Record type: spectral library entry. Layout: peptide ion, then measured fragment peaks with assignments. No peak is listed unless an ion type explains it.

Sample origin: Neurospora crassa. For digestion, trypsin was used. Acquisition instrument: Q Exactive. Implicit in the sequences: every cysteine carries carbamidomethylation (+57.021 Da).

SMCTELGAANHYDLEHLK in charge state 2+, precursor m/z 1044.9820
1692.657 [9] b15;
1480.731 [17] y13;
1367.661 [59] y12;
1310.619 [18] y11;
1239.603 [36] y10;
1222.558 [19] y10-NH3;
1168.555 [18] y9;
1054.520 [28] y8;
917.460 [19] y7;
754.402 [21] y6;
639.383 [34] y5;
609.200 [8] b5;
591.186 [18] b5-H2O;
526.295 [17] y4;
493.277 [8] int LEHL;
462.149 [16] b4-H2O;
397.255 [47] y3;
391.129 [34] int CTE;
380.191 [16] int LEH;
379.109 [39] b3;
373.118 [35] int CTE-H2O;
260.196 [27] y2;
219.080 [37] b2;
191.085 [36] a2;
147.112 [19] y1;
133.043 [93] immonium C(cam);
129.102 [26] y1-H2O;
110.072 [100] immonium H
Assignment confidence: 0.99

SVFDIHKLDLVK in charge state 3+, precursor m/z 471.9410
852.535 [7] y7;
715.469 [12] y6;
614.357 [4] y10++;
587.377 [6] y5;
569.363 [3] y5-H2O;
513.246 [3] int FDIH;
494.272 [4] int DIHK;
483.314 [4] y8++;
474.294 [2] y4;
426.769 [11] y7++;
359.265 [5] y3;
342.202 [2] int LDL;
266.161 [4] int HK;
263.102 [7] int FD;
251.150 [6] int IH;
246.182 [5] y2;
235.106 [5] int FD-CO;
229.118 [3] int DI;
223.155 [3] int IH-CO;
201.124 [6] int DI-CO;
187.107 [12] b2;
159.113 [100] a2;
147.113 [24] y1;
130.086 [18] y1-NH3;
129.102 [23] y1-H2O;
120.081 [41] immonium F;
110.072 [25] immonium H
Assignment confidence: 0.99